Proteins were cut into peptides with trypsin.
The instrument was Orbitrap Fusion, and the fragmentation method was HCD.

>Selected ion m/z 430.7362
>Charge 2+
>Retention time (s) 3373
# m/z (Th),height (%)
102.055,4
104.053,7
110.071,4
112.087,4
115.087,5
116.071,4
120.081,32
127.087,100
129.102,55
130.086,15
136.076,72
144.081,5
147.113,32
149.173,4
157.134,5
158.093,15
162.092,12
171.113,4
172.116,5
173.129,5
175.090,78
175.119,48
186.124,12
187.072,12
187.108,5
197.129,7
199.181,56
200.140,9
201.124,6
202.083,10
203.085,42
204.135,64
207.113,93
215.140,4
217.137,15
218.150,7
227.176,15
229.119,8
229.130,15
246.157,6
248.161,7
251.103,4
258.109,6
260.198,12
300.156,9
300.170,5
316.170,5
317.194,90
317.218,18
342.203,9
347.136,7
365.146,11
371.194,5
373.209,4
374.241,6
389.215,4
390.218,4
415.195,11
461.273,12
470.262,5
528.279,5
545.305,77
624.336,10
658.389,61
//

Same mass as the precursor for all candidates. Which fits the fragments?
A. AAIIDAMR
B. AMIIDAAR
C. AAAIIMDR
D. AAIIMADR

The answer is B.

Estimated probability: 98%
Peak labels:
y1+: 175.119
y2+: 246.157
y3+: 317.194
y5+: 545.305
y6+: 658.389
b2+: 203.085
b3+: 316.170
y1-NH3+: 158.093
y2-NH3+: 229.130
y3-NH3+: 300.170
y4-NH3+: 415.195
y5-NH3+: 528.279
a2+: 175.090
DAA internal: 258.109
IDA internal: 300.156
IID internal: 342.203
IDAA internal: 371.194
imm. M: 104.053
imm. R-NH3: 112.087